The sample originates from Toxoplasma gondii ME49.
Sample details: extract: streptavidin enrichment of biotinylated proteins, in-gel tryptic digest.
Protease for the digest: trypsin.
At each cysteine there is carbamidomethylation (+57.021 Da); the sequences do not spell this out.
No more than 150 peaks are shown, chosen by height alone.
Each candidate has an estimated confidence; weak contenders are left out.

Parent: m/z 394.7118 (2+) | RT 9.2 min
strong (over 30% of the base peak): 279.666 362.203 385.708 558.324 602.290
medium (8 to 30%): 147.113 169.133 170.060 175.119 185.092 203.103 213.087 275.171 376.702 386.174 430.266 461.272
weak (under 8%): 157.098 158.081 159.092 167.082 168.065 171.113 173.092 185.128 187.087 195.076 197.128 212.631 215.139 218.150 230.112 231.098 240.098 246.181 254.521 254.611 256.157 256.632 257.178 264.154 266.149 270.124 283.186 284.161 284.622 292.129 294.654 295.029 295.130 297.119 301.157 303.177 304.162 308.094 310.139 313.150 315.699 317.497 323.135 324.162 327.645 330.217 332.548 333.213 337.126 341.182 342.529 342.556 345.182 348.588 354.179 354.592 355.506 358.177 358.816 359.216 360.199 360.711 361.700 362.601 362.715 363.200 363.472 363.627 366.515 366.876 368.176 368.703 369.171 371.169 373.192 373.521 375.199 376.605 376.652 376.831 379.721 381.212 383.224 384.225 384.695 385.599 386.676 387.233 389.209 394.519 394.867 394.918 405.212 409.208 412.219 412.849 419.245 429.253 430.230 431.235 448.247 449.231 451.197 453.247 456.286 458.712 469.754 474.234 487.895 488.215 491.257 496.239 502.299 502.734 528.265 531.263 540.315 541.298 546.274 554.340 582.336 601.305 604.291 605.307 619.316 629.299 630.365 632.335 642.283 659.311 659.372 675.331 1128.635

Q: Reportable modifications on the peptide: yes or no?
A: No, none.

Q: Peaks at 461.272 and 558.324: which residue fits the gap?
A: gap=97.052; residue=proline (P); residue mass=97.053

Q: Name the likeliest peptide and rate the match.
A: ETPVSGAK
Probability correct: 99%
Could also be: none in contention

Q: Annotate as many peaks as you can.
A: y1 at 147.113, int. PV-CO at 169.133, y4-NH3^2 at 173.092, int. PV at 197.128, a2 at 203.103, b2-H2O at 213.087, y2 at 218.150, b2 at 231.098, int. PVS-H2O at 266.149, y3 at 275.171, y6^2 at 279.666, int. PVS at 284.161, b3-H2O at 310.139, int. PVSG at 341.182, y4 at 362.203, precursor-H2O^2 at 385.708, b4-H2O at 409.208, int. PVSGA at 412.219, y5 at 461.272, b5-H2O at 496.239, y6-H2O at 540.315, y6-NH3 at 541.298, y6 at 558.324, y7 at 659.372

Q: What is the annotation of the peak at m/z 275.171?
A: Peak m/z 275.171 -> y3: the last 3 residues (GAK), charge 1+.